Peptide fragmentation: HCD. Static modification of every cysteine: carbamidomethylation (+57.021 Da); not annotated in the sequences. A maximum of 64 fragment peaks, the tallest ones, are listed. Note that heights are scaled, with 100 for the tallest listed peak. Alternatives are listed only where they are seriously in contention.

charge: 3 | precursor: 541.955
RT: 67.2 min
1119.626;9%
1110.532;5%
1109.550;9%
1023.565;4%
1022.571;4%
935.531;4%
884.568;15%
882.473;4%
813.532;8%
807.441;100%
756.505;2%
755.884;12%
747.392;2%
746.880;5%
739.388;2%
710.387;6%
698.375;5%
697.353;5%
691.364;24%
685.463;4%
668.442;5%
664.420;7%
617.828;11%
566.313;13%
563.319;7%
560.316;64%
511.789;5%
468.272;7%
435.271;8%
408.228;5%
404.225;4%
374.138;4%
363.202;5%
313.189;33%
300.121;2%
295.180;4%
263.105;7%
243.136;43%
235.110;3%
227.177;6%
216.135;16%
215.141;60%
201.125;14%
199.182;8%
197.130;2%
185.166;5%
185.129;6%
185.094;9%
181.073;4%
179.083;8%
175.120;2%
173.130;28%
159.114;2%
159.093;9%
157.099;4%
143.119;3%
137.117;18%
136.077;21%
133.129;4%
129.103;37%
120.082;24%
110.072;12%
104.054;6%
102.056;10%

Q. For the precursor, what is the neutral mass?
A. 1622.843 Da, where the mass equals 3 times (m/z − 1.00728).

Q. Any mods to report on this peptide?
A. The answer is no.

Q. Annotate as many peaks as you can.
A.
102.056 → Imm-E
120.082 → Imm-F
157.099 → internal PS-CO
173.130 → internal SL-CO
175.120 → y(1)
185.094 → internal PS
201.125 → internal SL
215.141 → a(2)
216.135 → internal SK
235.110 → internal FS
243.136 → b(2)
263.105 → internal FD
295.180 → internal PSK-H2O
300.121 → internal DPS
313.189 → internal PSK
363.202 → y(3)
404.225 → y(7)^2
468.272 → y(8)^2
511.789 → y(9)^2
560.316 → y(10)^2
563.319 → y(5)
617.828 → y(11)^2
691.364 → y(12)^2
710.387 → y(6)
746.880 → y(13)-H2O^2
755.884 → y(13)^2
807.441 → y(7)
935.531 → y(8)
1022.571 → y(9)
1119.626 → y(10)

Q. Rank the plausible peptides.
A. IEFDPSKPFSLTSR
Confidence: 99%